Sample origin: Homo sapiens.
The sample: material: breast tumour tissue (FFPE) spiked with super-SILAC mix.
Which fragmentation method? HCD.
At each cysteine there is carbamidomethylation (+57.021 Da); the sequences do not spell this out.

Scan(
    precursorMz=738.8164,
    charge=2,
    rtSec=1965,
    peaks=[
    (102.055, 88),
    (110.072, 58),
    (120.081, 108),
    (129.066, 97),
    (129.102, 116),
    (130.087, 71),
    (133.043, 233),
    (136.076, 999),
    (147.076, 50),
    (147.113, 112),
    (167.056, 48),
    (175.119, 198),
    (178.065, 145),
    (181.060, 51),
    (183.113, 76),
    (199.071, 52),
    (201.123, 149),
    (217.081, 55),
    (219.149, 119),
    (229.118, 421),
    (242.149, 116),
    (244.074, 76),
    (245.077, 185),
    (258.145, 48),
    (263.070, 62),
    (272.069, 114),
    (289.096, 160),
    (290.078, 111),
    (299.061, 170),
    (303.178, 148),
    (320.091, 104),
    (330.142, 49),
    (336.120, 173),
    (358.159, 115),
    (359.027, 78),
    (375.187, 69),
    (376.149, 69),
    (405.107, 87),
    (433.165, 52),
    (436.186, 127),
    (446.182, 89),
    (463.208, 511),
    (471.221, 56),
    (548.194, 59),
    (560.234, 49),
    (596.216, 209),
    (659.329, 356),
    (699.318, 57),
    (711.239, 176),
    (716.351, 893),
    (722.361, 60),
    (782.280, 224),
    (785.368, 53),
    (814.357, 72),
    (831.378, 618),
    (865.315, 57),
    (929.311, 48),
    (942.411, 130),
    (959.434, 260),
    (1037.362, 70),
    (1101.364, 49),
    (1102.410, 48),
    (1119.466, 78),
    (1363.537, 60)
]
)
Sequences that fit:
* IDECQN(deam)GPVCQR - 99%
Modifications: deamidation on N6
Calculated monoisotopic mass: 1475.6133 Da
Backbone bonds with an ion: 10 of 11
Protein: Fibrillin-1 (FBN1, P35555)
Protein positions: 1809-1820
Order not fixed by the main ion series: P8-V9
Fragment assignments: immonium E (102.055), immonium C(cam) (133.043), y1 (175.119), a2 (201.123), int(DE-CO) (217.081), b2 (229.118), int(DE) (245.077), int(EC-H2O) (272.069), int(CQ) (289.096), int(EC) (290.078), y2 (303.178), b3 (358.159), int(DEC) (405.107), y3-NH3 (446.182), y3 (463.208), y9^2 (560.234), y5 (659.329), y6-NH3 (699.318), y6 (716.351), y7-NH3 (814.357), y7 (831.378), y8-NH3 (942.411), y8 (959.434), y9 (1119.466), y11 (1363.537)